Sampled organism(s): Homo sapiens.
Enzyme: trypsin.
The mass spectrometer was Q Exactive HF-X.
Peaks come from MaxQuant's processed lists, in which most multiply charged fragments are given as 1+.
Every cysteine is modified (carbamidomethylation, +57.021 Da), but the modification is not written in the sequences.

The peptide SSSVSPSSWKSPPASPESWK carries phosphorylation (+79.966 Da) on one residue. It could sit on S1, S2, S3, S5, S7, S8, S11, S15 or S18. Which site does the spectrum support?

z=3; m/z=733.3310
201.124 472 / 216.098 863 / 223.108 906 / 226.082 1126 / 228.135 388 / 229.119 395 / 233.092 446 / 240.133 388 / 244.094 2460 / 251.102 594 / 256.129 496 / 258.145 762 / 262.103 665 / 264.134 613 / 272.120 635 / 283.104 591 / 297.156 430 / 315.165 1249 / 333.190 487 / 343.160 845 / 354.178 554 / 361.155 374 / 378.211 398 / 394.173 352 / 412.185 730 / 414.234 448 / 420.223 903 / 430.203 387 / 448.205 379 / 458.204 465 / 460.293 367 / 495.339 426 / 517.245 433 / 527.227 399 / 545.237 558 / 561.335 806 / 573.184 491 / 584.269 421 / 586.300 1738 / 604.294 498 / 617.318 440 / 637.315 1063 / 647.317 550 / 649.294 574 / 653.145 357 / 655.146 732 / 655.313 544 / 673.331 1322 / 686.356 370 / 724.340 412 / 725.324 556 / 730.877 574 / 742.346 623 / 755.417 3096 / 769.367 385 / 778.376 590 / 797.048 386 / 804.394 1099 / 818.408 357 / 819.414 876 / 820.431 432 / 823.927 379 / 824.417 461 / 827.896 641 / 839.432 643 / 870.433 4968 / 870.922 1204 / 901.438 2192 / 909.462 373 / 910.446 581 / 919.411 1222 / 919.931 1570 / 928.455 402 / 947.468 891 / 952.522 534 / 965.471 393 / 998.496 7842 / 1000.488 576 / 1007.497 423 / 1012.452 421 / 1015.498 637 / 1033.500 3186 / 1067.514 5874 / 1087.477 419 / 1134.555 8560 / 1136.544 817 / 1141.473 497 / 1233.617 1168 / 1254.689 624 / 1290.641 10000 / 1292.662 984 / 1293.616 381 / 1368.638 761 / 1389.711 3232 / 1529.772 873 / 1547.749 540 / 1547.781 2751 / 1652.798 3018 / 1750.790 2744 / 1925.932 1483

Placement on S11 fits b10²⁺ at 517.245 and b10 at 1033.500; placement on S8 does not. S11 accounts for b10²⁺ at 517.245 and b10 at 1033.500, which S7 cannot do. y7 at 804.394, y8 at 901.438 and y9 at 998.496 will fit S11 but will not fit S15. Modified at S11: SSSVSPSSWKS[Phospho]PPASPESWK.

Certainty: probable
What each peak is: y9 (998.50); y10-H3PO4 (1067.51); y16-H3PO4²⁺ (870.43); b10 (1033.50); y15-H3PO4 (1652.80); y15 (1750.79); b3-H2O (244.09); y8 (901.44); internal PSSWK (586.30); y18-H3PO4 (1925.93); y16²⁺ (919.41); y7 (804.39); y3 (420.22); b4-H2O (343.16); b3 (262.10); b10-H2O (1015.50); y14-H3PO4²⁺ (778.38); internal PAS (256.13); y2 (333.19); internal PSSW (458.20); b10²⁺ (517.25); y18²⁺ (1012.45); b5 (448.21)